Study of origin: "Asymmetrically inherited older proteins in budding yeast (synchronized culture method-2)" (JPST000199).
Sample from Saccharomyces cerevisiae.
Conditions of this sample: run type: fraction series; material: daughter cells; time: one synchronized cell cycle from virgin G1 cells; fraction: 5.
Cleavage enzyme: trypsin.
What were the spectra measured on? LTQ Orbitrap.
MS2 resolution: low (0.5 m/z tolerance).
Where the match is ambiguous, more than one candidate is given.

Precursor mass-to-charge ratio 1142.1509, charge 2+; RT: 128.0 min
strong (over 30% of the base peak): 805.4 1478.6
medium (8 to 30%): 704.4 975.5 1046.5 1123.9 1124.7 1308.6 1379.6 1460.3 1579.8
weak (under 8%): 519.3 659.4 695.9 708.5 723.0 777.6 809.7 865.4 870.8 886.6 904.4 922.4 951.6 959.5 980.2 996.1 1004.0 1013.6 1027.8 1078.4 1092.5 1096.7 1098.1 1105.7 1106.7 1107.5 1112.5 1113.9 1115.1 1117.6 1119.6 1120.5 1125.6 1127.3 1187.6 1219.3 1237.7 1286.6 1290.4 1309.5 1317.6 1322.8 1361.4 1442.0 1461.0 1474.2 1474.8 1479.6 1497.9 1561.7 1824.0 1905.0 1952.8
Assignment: GVIAGLGAGLLESVAAVTPFEAIK (good)
Modifications: none | Theoretical neutral mass: 2282.2886 Da | Share of listed intensity explained: 59% | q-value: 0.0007 | From protein: Tricarboxylate transport protein (CTP1, P38152) | Location: 111-134 | Residues whose order the peaks leave open: G1-L10, E12-V14, P19-F20, A22-K24
Fragment annotation:
704.4: y6
805.4: y7 +T
975.5: y9 +AV
1046.5: y10 +A
1474.8: y14
922.4: b11
1237.7: b14 +ESV
1308.6: b15 +A
1379.6: b16 +A
1478.6: b17 +V
1579.8: b18 +T
1824.0: b20 +PF
1952.8: b21 +E
1120.5: b13-H2O
1561.7: b18-H2O
1309.5: b15 isotope
1479.6: b17 isotope